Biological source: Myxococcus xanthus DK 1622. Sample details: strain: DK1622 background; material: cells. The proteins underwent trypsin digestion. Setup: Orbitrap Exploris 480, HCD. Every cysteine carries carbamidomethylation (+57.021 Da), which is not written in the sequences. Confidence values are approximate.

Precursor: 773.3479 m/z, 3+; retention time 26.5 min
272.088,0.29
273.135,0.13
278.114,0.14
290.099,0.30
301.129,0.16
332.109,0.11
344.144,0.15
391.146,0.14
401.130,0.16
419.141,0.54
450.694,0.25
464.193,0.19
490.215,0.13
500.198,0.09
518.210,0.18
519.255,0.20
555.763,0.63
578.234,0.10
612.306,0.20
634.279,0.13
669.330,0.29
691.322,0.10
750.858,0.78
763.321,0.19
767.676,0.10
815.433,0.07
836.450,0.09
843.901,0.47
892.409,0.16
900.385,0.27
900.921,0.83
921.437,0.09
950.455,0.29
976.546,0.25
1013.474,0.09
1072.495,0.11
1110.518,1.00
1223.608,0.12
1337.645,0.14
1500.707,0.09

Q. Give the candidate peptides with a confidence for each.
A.
1. SSDEVNWYNLPIHEDGSEAR | 0.99

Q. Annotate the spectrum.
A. [(272.09, "b3-H2O"), (273.14, "NW-CO internal"), (278.11, "YN internal"), (290.10, "b3"), (301.13, "NW internal"), (332.11, "SDE internal"), (344.14, "DEV internal"), (391.15, "a4"), (401.13, "b4-H2O"), (419.14, "b4"), (450.69, "y8++"), (464.19, "NWY internal"), (490.22, "a5"), (500.20, "b5-H2O"), (518.21, "b5"), (519.26, "y5"), (555.76, "y10++"), (578.23, "NWYN internal"), (612.31, "y11++"), (634.28, "y6"), (669.33, "y12++"), (750.86, "y13++"), (763.32, "y7"), (767.68, "precursor-NH3+++"), (843.90, "y14++"), (892.41, "y15-NH3++"), (900.39, "y8"), (900.92, "y15++"), (950.46, "y16++"), (1013.47, "y9"), (1072.50, "y18++"), (1110.52, "y10"), (1223.61, "y11"), (1337.65, "y12"), (1500.71, "y13")]

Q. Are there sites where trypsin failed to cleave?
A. None.

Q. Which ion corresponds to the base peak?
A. Ion y10 is the peak at m/z 1110.518: the last 10 residues (PIHEDGSEAR), charge 1+.

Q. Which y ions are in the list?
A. y5, y6, y7, y8, y9, y10, y11, y12, y13, y14, y15, y16 and y18.